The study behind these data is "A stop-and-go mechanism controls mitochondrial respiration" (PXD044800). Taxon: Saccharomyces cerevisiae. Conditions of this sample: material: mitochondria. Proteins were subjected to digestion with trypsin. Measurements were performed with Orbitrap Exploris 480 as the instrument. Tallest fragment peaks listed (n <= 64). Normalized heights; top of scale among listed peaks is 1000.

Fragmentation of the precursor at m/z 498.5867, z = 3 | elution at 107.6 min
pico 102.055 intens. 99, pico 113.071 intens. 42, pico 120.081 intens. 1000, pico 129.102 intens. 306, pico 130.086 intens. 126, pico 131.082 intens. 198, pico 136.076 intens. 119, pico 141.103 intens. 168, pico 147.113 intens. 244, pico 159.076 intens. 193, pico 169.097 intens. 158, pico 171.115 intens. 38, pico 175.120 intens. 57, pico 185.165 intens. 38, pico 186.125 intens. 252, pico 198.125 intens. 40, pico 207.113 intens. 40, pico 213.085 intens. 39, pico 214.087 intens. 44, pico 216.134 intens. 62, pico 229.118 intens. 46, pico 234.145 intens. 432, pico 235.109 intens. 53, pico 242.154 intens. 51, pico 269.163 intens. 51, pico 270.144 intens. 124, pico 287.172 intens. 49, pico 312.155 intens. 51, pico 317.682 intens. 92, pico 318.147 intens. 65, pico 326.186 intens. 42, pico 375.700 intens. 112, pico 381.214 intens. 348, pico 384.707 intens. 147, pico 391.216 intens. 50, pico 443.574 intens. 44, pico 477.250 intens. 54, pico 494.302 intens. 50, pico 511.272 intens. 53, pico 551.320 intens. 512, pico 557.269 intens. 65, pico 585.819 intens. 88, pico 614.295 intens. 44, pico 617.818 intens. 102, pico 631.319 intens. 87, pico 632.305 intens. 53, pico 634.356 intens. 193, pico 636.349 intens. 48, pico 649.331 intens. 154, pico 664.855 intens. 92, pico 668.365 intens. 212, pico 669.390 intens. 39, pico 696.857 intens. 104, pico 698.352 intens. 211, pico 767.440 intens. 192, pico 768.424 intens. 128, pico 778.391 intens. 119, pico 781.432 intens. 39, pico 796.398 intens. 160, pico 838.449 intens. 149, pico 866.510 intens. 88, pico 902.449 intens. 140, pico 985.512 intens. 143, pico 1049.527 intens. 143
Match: TGTK(+57.02)FGFM(+15.99)GLFSK
Match confidence: more likely than not, 75%
Measured neutral mass: 1492.738 Da
Fragment annotation:
immonium F: 120.081
y1-H2O+: 129.102
y1-NH3+: 130.086
a2+: 131.082
y1+: 147.113
b2+: 159.076
int(GL): 171.115
int(FS-CO): 207.113
y2-H2O+: 216.134
y2+: 234.145
int(FS): 235.109
int(TK(+57.02)-H2O): 269.163
int(TK(+57.02)): 287.172
int(M(+15.99)GL): 318.147
y3+: 381.214
y4+: 494.302
y5+: 551.320
b10++: 557.269
y10-CH4SO++: 585.819
y10++: 617.818
b6-H2O+: 631.319
b6-NH3+: 632.305
y6-CH4SO+: 634.356
b6+: 649.331
y12-CH4SO++: 664.855
y12++: 696.857
y6+: 698.352
b7-H2O+: 778.391
b7+: 796.398
y8-CH4SO+: 838.449
y8+: 902.449
y9-CH4SO+: 985.512